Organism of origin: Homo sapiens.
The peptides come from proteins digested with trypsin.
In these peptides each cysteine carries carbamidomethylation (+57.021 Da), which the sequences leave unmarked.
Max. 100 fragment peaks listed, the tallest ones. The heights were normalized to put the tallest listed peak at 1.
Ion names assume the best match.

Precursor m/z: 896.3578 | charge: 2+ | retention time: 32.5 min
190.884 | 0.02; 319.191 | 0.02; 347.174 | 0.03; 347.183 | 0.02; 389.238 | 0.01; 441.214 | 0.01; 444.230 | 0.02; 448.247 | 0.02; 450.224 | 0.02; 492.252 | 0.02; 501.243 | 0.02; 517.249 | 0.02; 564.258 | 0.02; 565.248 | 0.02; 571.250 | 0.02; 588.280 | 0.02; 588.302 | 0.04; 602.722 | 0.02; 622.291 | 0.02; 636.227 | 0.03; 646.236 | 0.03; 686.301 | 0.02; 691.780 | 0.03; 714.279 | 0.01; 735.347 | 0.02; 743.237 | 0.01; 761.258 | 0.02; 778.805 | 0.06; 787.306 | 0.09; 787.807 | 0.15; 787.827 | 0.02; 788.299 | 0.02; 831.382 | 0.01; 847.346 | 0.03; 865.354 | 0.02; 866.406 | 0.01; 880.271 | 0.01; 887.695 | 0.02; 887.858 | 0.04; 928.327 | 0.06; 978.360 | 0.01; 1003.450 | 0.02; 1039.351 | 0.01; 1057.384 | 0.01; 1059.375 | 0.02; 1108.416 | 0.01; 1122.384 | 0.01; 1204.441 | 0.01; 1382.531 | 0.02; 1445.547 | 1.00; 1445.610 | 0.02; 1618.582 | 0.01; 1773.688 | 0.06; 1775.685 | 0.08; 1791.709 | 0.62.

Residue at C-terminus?
Arginine (R)

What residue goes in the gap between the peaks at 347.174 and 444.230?
The separation is 97.056, consistent with proline (P) at residue mass 97.053.

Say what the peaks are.
347.174: b3; 444.230: b4; 501.243: b5; 571.250: b6-NH3; 588.280: b6; 602.722: y8 2+; 636.227: y4; 646.236: y9 2+; 714.279: y11-H2O 2+; 735.347: b7; 778.805: y12-NH3 2+; 787.306: y12 2+; 787.807: y12 2+ 13C; 847.346: b8-NH3; 887.858: prec-NH3 2+; 928.327: y6; 1039.351: y7-H2O; 1057.384: y7; 1204.441: y8; 1445.547: y11; 1791.709: prec

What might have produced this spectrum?
FAQPGSFEYEY(+79.97)AM(+15.99)R, high / FAQPGSFEY(+79.97)EYAM(+15.99)R, very low

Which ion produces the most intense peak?
For m/z 1445.547, the assignment is y11: the last 11 residues (PGSFEYEYAMR), charge 1+.

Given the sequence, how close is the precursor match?
-0.1 ppm, based on a calculated m/z of 896.3578.

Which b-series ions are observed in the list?
b3, b4, b5, b6 and b7.